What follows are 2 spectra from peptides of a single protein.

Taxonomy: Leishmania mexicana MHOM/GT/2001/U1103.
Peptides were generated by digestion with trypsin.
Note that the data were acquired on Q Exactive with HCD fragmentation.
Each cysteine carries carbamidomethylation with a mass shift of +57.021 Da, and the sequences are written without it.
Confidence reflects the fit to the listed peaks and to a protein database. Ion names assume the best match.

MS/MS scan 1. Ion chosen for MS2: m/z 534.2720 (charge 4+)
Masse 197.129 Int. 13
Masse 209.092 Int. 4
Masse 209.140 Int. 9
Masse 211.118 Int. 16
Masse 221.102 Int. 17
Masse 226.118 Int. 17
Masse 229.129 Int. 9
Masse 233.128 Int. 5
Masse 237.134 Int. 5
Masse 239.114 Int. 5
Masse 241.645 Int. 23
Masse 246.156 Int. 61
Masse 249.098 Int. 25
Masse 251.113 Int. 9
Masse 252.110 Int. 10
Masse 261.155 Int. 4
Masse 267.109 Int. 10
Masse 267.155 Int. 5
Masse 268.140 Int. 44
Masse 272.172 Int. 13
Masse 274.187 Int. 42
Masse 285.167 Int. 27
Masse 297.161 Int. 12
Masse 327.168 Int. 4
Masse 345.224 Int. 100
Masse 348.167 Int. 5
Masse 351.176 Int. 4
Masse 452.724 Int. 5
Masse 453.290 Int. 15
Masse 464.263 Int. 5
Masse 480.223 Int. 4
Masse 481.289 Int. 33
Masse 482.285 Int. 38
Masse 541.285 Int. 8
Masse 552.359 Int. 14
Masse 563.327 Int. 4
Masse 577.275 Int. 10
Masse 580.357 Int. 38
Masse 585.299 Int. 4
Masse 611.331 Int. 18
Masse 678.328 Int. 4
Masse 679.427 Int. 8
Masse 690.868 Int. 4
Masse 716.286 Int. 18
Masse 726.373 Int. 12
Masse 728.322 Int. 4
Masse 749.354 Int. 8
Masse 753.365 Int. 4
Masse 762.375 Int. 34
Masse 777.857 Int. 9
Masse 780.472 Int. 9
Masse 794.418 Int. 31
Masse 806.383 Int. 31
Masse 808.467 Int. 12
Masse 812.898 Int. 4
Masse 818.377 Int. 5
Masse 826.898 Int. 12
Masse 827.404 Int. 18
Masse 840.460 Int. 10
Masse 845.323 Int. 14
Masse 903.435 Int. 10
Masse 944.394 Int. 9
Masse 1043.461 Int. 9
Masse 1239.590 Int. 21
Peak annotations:
345.224: y3
246.156: y2
268.140: b2-NH3
482.285: y4
580.357: b5
762.375: b13++
481.289: b4
285.167: b2
249.098: int EH-H2O
241.645: y4++
611.331: y5
827.404: y14++
453.290: a4
552.359: a5
197.129: int PV
826.898: b14++
808.467: b7
297.161: y5-H2O++
267.109: int EH
780.472: a7
209.140: int HV-CO
229.129: y2-NH3
777.857: y13++
679.427: b6
237.134: int HV
239.114: int EH-CO
267.155: b2-H2O
818.377: b14-NH3++
464.263: b4-NH3
233.128: y4-NH3++
728.322: y12++
753.365: b13-H2O++
563.327: b5-NH3
First choice: QRPVVVEEREGEDEHVAR (confidence 99%)

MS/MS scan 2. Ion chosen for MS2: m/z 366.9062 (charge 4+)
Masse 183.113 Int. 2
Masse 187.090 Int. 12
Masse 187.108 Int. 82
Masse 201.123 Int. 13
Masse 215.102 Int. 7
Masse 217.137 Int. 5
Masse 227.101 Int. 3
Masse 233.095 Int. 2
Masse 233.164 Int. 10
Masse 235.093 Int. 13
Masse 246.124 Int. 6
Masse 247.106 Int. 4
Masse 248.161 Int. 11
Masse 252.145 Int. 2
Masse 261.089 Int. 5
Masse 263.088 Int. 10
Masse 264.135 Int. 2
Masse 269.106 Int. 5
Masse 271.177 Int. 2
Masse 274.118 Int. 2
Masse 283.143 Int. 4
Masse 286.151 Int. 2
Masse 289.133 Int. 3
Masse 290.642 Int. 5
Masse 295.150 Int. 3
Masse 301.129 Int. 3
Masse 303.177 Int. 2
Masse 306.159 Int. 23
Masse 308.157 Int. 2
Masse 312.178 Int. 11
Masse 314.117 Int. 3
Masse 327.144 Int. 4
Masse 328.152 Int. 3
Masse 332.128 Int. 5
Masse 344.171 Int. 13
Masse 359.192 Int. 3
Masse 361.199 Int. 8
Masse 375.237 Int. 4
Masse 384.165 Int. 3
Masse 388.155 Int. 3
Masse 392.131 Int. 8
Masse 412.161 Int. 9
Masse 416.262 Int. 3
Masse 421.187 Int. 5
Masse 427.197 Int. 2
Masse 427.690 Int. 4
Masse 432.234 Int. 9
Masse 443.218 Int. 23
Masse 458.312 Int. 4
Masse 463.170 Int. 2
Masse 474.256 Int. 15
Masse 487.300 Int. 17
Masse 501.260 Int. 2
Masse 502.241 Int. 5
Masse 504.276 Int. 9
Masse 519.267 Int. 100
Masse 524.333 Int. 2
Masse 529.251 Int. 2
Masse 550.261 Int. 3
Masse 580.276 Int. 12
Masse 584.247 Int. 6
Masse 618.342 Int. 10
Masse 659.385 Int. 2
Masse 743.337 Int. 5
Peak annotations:
443.218: y3
235.093: a2
580.276: y4
312.178: y2
263.088: b2
392.131: b3
290.642: y4++
743.337: y5
427.690: y6-NH3++
295.150: y2-NH3
463.170: b4
First choice: MMEAMQYHMHR (confidence 99%)

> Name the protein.
Uncharacterized protein (LMXM_08_0860, E9AMG0).

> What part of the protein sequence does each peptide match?
QRPVVVEEREGEDEHVAR (104-121), MMEAMQYHMHR (264-274).

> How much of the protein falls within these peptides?
29 out of 290 residues (10%).